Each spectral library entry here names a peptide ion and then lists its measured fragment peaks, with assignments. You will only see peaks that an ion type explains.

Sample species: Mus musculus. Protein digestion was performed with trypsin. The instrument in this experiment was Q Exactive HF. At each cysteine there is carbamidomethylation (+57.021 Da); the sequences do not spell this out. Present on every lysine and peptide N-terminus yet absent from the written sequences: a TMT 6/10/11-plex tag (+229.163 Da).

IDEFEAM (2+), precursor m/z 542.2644
120.081	636	imm. F
150.058	667	y1+
221.096	111	y2+
230.170	625	tag ion
315.259	210	a1+
343.254	271	b1+
458.281	698	b2+
559.329	379	a3+
587.324	999	b3+
706.397	296	a4+
734.393	297	b4+
835.440	182	a5+
863.436	168	b5+
Certainty: 99%

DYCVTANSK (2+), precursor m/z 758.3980
136.076	41	imm. Y
230.170	999	tag ion
324.101	51	int(YC)
345.197	666	b1+
376.275	189	y1+
463.307	202	y2+
480.265	199	a2+
508.261	253	b2+
560.325	37	y3-NH3+
577.350	142	y3+
640.296	261	a3+
648.387	138	y4+
668.291	512	b3+
739.365	167	a4+
749.435	244	y5+
767.358	197	b4+
848.503	66	y6+
850.398	73	b5-H2O+
868.408	126	b5+
939.444	86	b6+
1008.535	67	y7+
1053.488	83	b7+
1171.597	54	y8+
Certainty: 99%

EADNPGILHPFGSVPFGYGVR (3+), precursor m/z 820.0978
120.081	169	imm. F
136.076	231	imm. Y
155.082	129	int(PG)
158.093	77	y1-NH3+
175.119	186	y1+
217.134	281	int(PF-CO)
230.170	580	tag ion
235.119	146	int(HP)
245.128	182	int(PF)
302.150	212	int(PFG)
359.213	141	b1+
389.182	88	int(PFGS)
430.250	97	b2+
522.235	80	int(PFGYG)
545.277	719	b3+
593.309	76	y11++
659.320	999	b4+
778.388	143	y7-NH3+
795.416	376	y7+
813.394	918	b6+
898.484	346	a7+
926.478	393	b7+
1038.537	162	y10+
1039.562	195	b8+
1185.605	124	y11+
1282.658	556	y12+
Certainty: 99%

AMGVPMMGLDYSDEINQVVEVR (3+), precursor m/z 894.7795
136.076	241	imm. Y
175.119	358	y1+
230.170	471	tag ion
243.109	94	int(NQ)
251.103	70	int(YS)
273.213	69	a1+
274.188	271	y2+
301.207	219	b1+
356.193	56	int(INQ)
403.230	68	y3+
432.248	182	b2+
489.270	620	b3+
502.298	72	y4+
560.342	292	a4+
588.338	999	b4+
601.366	176	y5+
788.437	69	a6+
816.431	243	b6+
843.469	75	y7+
947.470	52	b7+
1004.489	65	b8+
Certainty: 99%

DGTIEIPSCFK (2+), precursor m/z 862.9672
120.081	34	imm. F
167.081	29	int(PS-H2O)
185.092	38	int(PS)
230.170	999	tag ion
345.197	156	b1+
376.276	289	y1+
402.218	102	b2+
475.271	138	a3+
485.256	47	b3-H2O+
503.266	384	b3+
523.344	131	y2+
588.355	50	a4+
616.350	236	b4+
683.375	33	y3+
717.397	154	a5+
745.393	726	b5+
770.406	46	y4+
858.477	197	b6+
867.460	651	y5+
980.543	40	y6+
Certainty: 99%